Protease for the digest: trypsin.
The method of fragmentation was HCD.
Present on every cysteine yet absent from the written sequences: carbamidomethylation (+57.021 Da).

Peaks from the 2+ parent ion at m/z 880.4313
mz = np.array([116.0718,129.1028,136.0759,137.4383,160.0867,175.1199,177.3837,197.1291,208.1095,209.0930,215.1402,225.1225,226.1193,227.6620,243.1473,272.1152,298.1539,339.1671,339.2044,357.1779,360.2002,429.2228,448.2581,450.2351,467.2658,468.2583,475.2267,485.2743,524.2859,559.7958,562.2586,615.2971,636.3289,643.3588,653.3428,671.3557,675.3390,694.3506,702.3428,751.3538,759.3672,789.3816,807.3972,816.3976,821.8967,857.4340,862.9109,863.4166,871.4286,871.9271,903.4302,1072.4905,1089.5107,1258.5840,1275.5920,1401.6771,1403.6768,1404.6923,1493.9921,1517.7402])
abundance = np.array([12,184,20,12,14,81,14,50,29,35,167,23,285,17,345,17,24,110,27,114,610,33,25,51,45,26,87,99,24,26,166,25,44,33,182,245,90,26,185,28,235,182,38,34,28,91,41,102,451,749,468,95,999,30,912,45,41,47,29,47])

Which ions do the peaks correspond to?
mz,ion
175.1199,y1
360.2002,y3
475.2267,y4
562.2586,y5
675.3390,y6
789.3816,y7
903.4302,y8
1089.5107,y9
1275.5920,y10
1403.6768,y11
702.3428,y11^2+
1517.7402,y12
759.3672,y12^2+
357.1779,b3
485.2743,b4
671.3557,b5
857.4340,b6
1072.4905,y9-NH3
807.3972,y13-NH3^2+
225.1225,b2-H2O
339.1671,b3-H2O
467.2658,b4-H2O
653.3428,b5-H2O
215.1402,a2
643.3588,a5
871.4286,p-H2O^2+
871.9271,p-NH3^2+
243.1473,int(NK)
429.2228,int(NKW)
1404.6923,y11 iso1

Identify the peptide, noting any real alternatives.
* EINKWWNNLSDGQR [firm, 99%]

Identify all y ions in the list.
y1, y3, y4, y5, y6, y7, y8, y9, y10, y11 and y12.

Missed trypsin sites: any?
The chain stayed uncut after K4, which makes 1.

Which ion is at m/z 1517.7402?
m/z 1517.7402 is labelled y12, which refers to the last 12 residues (NKWWNNLSDGQR), charge 1+.

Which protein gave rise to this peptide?
Presenilin-associated rhomboid-like protein, mitochondrial (PARL, Q9H300), residues 154 to 167.